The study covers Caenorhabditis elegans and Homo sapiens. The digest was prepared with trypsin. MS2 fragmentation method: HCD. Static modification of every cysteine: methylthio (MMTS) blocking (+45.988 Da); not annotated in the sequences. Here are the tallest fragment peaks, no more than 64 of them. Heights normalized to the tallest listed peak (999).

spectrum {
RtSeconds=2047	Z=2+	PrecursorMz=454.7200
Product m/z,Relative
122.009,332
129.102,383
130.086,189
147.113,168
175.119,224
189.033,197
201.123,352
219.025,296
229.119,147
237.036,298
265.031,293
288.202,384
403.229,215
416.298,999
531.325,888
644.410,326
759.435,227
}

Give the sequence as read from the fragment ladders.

Precursor m/z 454.7200 at 2+ works out to 907.425 Da neutral mass.

y ladder as read from the C-terminus, with water plus a proton (19.018) as the base:
y1 147.113: +128.095 = K
y3 416.298: +269.185 = possibly L/I + R
y4 531.325: +115.027 = D
y5 644.410: +113.085 = L/I
y6 759.435: +115.025 = D
Beyond the last y ion, up to the whole peptide (MH+): 149.00 = C(+45.99)

Result: CDLD<gap 269.185>K, incomplete where a mass is shown. Any L could be I.

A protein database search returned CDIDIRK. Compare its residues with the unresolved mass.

269.185 Da is IR, whose residues add up to 269.185.
Its calculated mass is 907.426 Da, and the precursor gives 907.425.

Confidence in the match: 0.99
Ion assignments:
147.113 y1
416.298 y3
531.325 y4
644.410 y5
759.435 y6
265.031 b2
129.102 y1-H2O
130.086 y1-NH3
122.009 a1
237.036 a2
201.123 internal-DI-CO
229.119 internal-DI